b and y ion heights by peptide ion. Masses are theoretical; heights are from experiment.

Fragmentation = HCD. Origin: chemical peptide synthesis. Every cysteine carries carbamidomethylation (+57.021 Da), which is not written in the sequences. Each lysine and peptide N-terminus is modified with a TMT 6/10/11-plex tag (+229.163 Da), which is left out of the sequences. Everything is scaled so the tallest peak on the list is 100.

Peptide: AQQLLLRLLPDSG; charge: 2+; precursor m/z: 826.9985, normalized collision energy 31
301.2073  10 = b(1)
375.1510  24 = y(4)
429.2659  7 = b(2)
488.2351  3 = y(5)
526.8425  11 = b(7)^2
557.3245  6 = b(3)
583.3846  10 = b(8)^2
639.9266  40 = b(9)^2
670.4086  7 = b(4)
688.4530  2 = b(10)^2
745.9664  100 = b(11)^2
757.4203  3 = y(7)
783.4926  9 = b(5)
789.4825  7 = b(12)^2
870.5043  3 = y(8)
896.5767  4 = b(6)
983.5884  3 = y(9)
1096.6725  3 = y(10)
1165.7618  1 = b(8)
1224.7311  3 = y(11)
1278.8459  8 = b(9)
1352.7897  4 = y(12)

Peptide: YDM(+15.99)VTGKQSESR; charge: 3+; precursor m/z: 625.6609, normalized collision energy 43
175.1190  48 = y(1)
262.1510  100 = y(2)
391.1936  7 = y(3)
393.2336  22 = b(1)
478.2256  9 = y(4)
482.2747  3 = y(6)^2
508.2605  77 = b(2)
510.7854  56 = y(7)^2
561.3093  9 = y(8)^2
606.2842  8 = y(5)
610.8434  10 = y(9)^2
635.3493  3 = b(7)^2
655.2959  6 = b(3)
807.4159  3 = b(10)^2
1020.5635  4 = y(7)
1121.6112  5 = y(8)
1220.6797  2 = y(9)
1482.7419  2 = y(11)

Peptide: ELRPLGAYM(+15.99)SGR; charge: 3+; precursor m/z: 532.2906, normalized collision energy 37
175.1190  72 = y(1)
232.1404  26 = y(2)
314.7026  100 = b(3)^2
315.1392  3 = y(5)^2
319.1725  26 = y(3)
359.2128  74 = b(1)
363.2290  7 = b(4)^2
419.7710  7 = b(5)^2
448.2818  12 = b(6)^2
466.2079  7 = y(4)
472.2969  41 = b(2)
483.8003  54 = b(7)^2
565.3320  62 = b(8)^2
618.8295  19 = y(11)^2
628.3979  11 = b(3)
629.2712  12 = y(5)
638.8497  23 = b(9)^2
682.3657  9 = b(10)^2
700.3083  7 = y(6)
710.8765  19 = b(11)^2
757.3298  30 = y(7)
870.4138  8 = y(8)
966.5934  5 = b(7)
967.4666  16 = y(9)
1129.6567  4 = b(8)

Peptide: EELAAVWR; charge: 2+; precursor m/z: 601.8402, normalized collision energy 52
175.1190  80 = y(1)
358.2161  2 = y(6)^2
359.2128  45 = b(1)
361.1983  12 = y(2)
460.2667  32 = y(3)
488.2554  100 = b(2)
531.3038  3 = y(4)
601.3395  67 = b(3)
602.3409  25 = y(5)
672.3766  52 = b(4)
715.4250  6 = y(6)
743.4137  11 = b(5)
844.4676  2 = y(7)

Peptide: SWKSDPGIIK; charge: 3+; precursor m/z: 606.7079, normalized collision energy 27
376.2757  2 = y(1)
489.3598  2 = y(2)
531.8029  100 = b(5)^2
665.3820  2 = b(8)^2
756.5181  26 = y(5)

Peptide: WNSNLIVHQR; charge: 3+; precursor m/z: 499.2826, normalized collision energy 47
175.1190  100 = y(1)
220.6219  38 = y(3)^2
270.1561  3 = y(4)^2
303.1775  44 = y(2)
416.2495  59 = b(1)
440.2365  63 = y(3)
530.2924  88 = b(2)
539.3049  89 = y(4)
617.3245  62 = b(3)
652.3889  30 = y(5)
731.3674  89 = b(4)
765.4730  7 = y(6)
844.4515  8 = b(5)

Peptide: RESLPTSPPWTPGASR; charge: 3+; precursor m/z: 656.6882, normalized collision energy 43
175.1190  26 = y(1)
193.6393  4 = b(1)^2
244.1348  12 = y(5)^2
258.1606  7 = b(2)^2
262.1510  4 = y(2)
294.6586  1 = y(6)^2
301.6766  25 = b(3)^2
333.1881  4 = y(3)
358.2186  18 = b(4)^2
386.2713  12 = b(1)
390.2096  15 = y(4)
406.7450  33 = b(5)^2
436.2247  11 = y(8)^2
457.2689  20 = b(6)^2
484.7511  21 = y(9)^2
487.2623  100 = y(5)
500.7849  19 = b(7)^2
515.3139  5 = b(2)
528.2671  3 = y(10)^2
549.3113  8 = b(8)^2
588.3100  41 = y(6)
597.8376  4 = b(9)^2
602.3459  11 = b(3)
715.4300  19 = b(4)
774.3893  28 = y(7)
812.4828  2 = b(5)
871.4421  63 = y(8)
913.5305  6 = b(6)
968.4948  17 = y(9)
1000.5625  6 = b(7)
1055.5269  4 = y(10)
1156.5746  3 = y(11)